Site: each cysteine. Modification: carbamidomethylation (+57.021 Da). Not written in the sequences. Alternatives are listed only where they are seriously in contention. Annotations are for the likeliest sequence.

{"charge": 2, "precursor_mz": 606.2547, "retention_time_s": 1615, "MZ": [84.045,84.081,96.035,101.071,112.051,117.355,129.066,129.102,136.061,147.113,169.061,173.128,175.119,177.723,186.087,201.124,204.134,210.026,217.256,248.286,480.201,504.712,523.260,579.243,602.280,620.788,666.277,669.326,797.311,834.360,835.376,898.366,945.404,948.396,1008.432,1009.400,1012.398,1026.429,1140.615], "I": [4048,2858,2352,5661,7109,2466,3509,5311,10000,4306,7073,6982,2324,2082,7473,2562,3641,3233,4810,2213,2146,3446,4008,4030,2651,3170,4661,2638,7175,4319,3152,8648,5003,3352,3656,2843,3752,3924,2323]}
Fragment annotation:
147.113: y(1) +K
204.134: y(2) +G
666.277: y(6)
797.311: y(7) +M
898.366: y(8) +T
1026.429: y(9) +Q
186.087: b(2) +GQ
129.102: y(1)-H2O
602.280: y(6)-CH4SO
834.360: y(8)-CH4SO
1009.400: y(9)-NH3
504.712: y(9)-H2O^2
169.061: b(2)-NH3
84.045: imm E-H2O
84.081: imm K-NH3
101.071: imm Q
Possible identities:
1) GQQTMADEM(+15.99)GK, 80%
2) GQQTM(+15.99)ADEMGK, 20%
Source protein: Pyruvate, phosphate dikinase (ppdK, D8DWY7)
Position in protein: 667-677
Taxon: Segatella baroniae
Measured neutral mass: 1210.495 Da

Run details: The sample is from Segatella baroniae B14. Sample conditions: strain: B14; material: cells; medium: M2-B. Digestion enzyme: trypsin. Peptides were fragmented with HCD and the spectra were recorded on Q Exactive HF.